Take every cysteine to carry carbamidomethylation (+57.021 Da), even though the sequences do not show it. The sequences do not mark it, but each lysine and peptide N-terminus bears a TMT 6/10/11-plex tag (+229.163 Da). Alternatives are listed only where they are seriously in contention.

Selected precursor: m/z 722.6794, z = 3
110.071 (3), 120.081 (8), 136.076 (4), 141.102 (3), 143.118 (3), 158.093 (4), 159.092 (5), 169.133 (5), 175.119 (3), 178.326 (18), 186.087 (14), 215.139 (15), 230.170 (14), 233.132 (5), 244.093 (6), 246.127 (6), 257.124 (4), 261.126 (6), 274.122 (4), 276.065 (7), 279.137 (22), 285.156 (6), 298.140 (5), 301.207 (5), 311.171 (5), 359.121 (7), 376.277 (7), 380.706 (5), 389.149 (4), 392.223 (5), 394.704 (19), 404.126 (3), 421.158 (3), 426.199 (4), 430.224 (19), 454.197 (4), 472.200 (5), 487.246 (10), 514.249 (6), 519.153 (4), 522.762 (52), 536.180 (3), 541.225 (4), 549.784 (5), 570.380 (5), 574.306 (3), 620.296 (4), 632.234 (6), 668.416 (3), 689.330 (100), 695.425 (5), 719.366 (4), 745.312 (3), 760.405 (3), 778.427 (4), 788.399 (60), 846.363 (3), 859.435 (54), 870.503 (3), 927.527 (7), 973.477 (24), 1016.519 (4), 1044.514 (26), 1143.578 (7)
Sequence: AEGSDVANAVLDGADCIM[+15.9949]L (firm, 99%)
Mods: oxidation on M18
From protein: Pyruvate kinase PKM (PKM, P14618)
Position in protein: 343-361
Species: Homo sapiens
Measured neutral mass: 2165.016 Da
Specificity: one end was not made by the enzyme
Fragment matches:
110.071 3 n/a
120.081 8 n/a
136.076 4 n/a
141.102 3 n/a
143.118 3 n/a
158.093 4 internal-AN-CO
159.092 5 n/a
169.133 5 n/a
175.119 3 n/a
178.326 18 n/a
186.087 14 internal-AN
215.139 15 y2-CH4SO
230.170 14 whole tag
233.132 5 n/a
244.093 6 internal-DGA
246.127 6 internal-CI-CO
257.124 4 internal-ANA
261.126 6 y2-H2O
274.122 4 internal-CI
276.065 7 internal-DC
279.137 22 y2
285.156 6 internal-VAN
298.140 5 n/a
301.207 5 b1
311.171 5 n/a
359.121 7 internal-DGAD
376.277 7 n/a
380.706 5 n/a
389.149 4 internal-DCI
392.223 5 y3
394.704 19 n/a
404.126 3 internal-GADC
421.158 3 internal-CIM[+15.9949]
426.199 4 n/a
430.224 19 n/a
454.197 4 n/a
472.200 5 n/a
487.246 10 n/a
514.249 6 n/a
519.153 4 n/a
522.762 52 n/a
536.180 3 n/a
541.225 4 n/a
549.784 5 n/a
570.380 5 n/a
574.306 3 b4
620.296 4 n/a
632.234 6 n/a
668.416 3 n/a
689.330 100 b5
695.425 5 n/a
719.366 4 n/a
745.312 3 n/a
760.405 3 a6
778.427 4 n/a
788.399 60 b6
846.363 3 y8-CH4SO
859.435 54 b7
870.503 3 n/a
927.527 7 n/a
973.477 24 b8
1016.519 4 a9
1044.514 26 b9
1143.578 7 b10

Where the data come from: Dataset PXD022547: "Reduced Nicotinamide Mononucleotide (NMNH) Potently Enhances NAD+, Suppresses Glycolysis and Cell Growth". Sample organism: Homo sapiens. Sample details: material: cultured cells. Protein digestion was performed with trypsin. Instrument: Orbitrap Fusion Lumos (fragmentation by HCD).